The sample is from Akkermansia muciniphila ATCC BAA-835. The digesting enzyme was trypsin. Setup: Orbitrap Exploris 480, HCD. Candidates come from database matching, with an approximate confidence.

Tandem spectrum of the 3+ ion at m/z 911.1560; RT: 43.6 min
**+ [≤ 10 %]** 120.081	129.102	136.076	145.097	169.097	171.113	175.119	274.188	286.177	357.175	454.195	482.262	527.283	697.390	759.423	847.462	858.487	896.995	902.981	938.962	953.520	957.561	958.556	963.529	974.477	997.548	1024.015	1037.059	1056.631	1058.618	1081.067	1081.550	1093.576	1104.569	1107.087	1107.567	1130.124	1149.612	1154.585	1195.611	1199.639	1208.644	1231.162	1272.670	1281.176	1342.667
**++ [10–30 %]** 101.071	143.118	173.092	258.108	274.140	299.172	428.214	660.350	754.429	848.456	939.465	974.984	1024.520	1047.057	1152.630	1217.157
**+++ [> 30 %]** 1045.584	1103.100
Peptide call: GIQEVDPSLVADQVRINLEHFPVR
Posterior probability: 0.99
Error: +0.3 ppm
Explained intensity: 54%
Bonds covered: 10 of 23
Protein match: hydroxymethylpyrimidine kinase (Amuc_0223, B2UMB7)
Organism: Akkermansia muciniphila
Residues whose order the peaks leave open: G1-I2, P7-L9, A11-D12, Q13-P22
Interpreted peaks:
immonium Q	101.071
immonium F	120.081
a2	143.118
b2	171.113
y1	175.119
internal-QE	258.108
y2	274.188
b3	299.172
internal-QEV	357.175
b4	428.214
b5	527.283
y12^2+	754.429
y14^2+	847.462
y15^2+	896.995
y18-NH3^2+	1037.059
y18^2+	1045.584
y19^2+	1103.100
y20^2+	1152.630
y21-NH3^2+	1208.644
y21^2+	1217.157
y22-NH3^2+	1272.670
y22^2+	1281.176